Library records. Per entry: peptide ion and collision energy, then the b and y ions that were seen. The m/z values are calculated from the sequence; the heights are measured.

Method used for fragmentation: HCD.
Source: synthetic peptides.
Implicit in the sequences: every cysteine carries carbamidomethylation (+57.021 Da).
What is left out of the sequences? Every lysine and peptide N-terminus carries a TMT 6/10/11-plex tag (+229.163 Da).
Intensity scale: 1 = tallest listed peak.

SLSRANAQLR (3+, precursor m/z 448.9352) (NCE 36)
175.119/1.00 y1
288.203/0.11 y2
317.202/0.16 b1
337.213/0.09 b4++
416.262/0.09 y3
429.753/0.17 b6++
430.286/0.43 b2
458.260/0.03 y8++
465.272/0.20 b7++
487.299/0.17 y4
514.802/0.07 y9++
517.318/0.13 b3
529.301/0.44 b8++
585.843/0.18 b9++
601.342/0.18 y5
672.379/0.25 y6
929.537/0.03 b7

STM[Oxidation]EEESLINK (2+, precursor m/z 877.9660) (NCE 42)
317.202/0.71 b1
376.276/0.83 y1
418.250/0.55 b2
490.319/1.00 y2
565.285/0.03 b3
603.403/0.47 y3
694.328/0.04 b4
716.487/0.17 y4
803.519/0.22 y5
823.370/0.03 b5
932.561/0.09 y6
952.413/0.05 b6
1039.445/0.04 b7
1152.529/0.02 b8
1190.647/0.03 y8

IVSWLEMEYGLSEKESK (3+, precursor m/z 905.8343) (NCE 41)
343.254/1.00 b1
376.276/0.22 y1
442.323/0.58 b2
463.308/0.28 y2
475.308/0.06 y4++
529.355/0.63 b3
539.829/0.02 y5++
583.345/0.03 y6++
592.350/0.16 y3
639.887/0.02 y7++
668.398/0.04 y8++
715.434/0.34 b4
749.930/0.05 y9++
814.451/0.02 y10++
828.518/0.26 b5
879.971/0.03 y11++
944.492/0.02 y12++
949.608/0.08 y4
957.561/0.34 b6
1001.034/0.01 y13++
1078.651/0.03 y5
1088.601/0.07 b7
1165.683/0.09 y6
1217.644/0.09 b8
1278.767/0.02 y7
1335.788/0.06 y8
1380.707/0.02 b9
1437.729/0.03 b10
1498.852/0.04 y9
1627.894/0.01 y10

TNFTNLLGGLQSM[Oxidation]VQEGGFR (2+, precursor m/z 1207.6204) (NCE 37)
175.119/0.32 y1
331.218/0.45 b1
379.209/0.08 y3
436.230/0.76 y4
445.261/0.62 b2
565.273/0.12 y5
592.329/0.50 b3
693.377/0.54 b4
792.400/0.19 y7
807.420/1.00 b5
920.504/0.80 b6
1033.588/0.44 b7
1147.631/0.19 b9
1381.653/0.05 y13
1388.774/0.06 b11

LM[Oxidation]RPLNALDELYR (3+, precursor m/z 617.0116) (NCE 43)
175.119/1.00 y1
338.182/0.15 y2
343.254/0.41 b1
451.266/0.32 y3
490.290/0.04 b2
521.307/0.03 b7++
580.309/0.74 y4
635.363/0.05 b9++
680.373/0.03 y11++
695.336/0.25 y5
808.420/0.15 y6
879.457/0.17 y7
993.500/0.23 y8
1106.584/0.09 y9
1203.637/0.31 y10

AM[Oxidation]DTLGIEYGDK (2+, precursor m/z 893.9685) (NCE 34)
301.207/0.24 b1
376.276/1.00 y1
448.243/0.04 b2
491.303/0.08 y2
548.324/0.25 y3
563.270/0.23 b3
664.317/0.08 b4
711.387/0.31 y4
777.401/0.07 b5
834.423/0.08 b6
840.430/0.30 y5
947.507/0.08 b7
953.514/0.08 y6
1010.536/0.32 y7
1076.550/0.08 b8
1123.620/0.17 y8
1224.667/0.31 y9
1239.613/0.03 b9
1339.694/0.08 y10
1411.661/0.08 b11